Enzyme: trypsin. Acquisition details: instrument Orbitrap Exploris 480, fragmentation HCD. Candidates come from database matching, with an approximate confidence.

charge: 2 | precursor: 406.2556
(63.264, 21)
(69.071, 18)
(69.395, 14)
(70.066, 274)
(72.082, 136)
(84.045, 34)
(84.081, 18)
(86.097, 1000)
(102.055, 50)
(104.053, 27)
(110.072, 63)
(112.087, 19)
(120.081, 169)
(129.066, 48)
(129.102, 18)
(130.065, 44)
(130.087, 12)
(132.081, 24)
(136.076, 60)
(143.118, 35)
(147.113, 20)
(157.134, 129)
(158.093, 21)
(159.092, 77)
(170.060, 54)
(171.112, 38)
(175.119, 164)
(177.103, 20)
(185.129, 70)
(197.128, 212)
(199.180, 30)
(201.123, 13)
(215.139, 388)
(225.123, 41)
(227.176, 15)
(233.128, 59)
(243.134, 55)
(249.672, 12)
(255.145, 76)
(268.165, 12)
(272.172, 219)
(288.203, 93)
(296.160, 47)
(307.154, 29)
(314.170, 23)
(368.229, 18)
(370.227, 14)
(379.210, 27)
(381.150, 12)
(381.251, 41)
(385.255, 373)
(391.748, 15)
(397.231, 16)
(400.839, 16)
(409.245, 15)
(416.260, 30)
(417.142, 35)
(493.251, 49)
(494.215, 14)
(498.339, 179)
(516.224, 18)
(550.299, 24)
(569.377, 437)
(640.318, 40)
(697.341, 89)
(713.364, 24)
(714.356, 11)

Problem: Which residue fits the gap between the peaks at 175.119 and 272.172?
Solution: The residue matching the gap of 97.053 is proline (P), residue mass 97.053.

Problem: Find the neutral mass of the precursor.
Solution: 810.497 Da, from (m/z − 1.00728) × 2.

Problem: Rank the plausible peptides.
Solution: EIAILPR
Probability correct: 85%
Other possibilities: EIAIIPR, 15%
The sequence fits with Ile and with Leu.

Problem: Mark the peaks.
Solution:
mz,ion
70.07,P immonium
84.05,E-H2O immonium
86.10,L/I immonium
102.06,a1
112.09,R-NH3 immonium
157.13,internal-IA-CO
158.09,y1-NH3
175.12,y1
185.13,internal-IA
199.18,internal-IL-CO
215.14,a2
225.12,b2-H2O
227.18,internal-IL
243.13,b2
249.67,y4^2
255.15,y2-NH3
272.17,y2
296.16,b3-H2O
314.17,b3
368.23,y3-NH3
385.26,y3
409.25,b4-H2O
498.34,y4
569.38,y5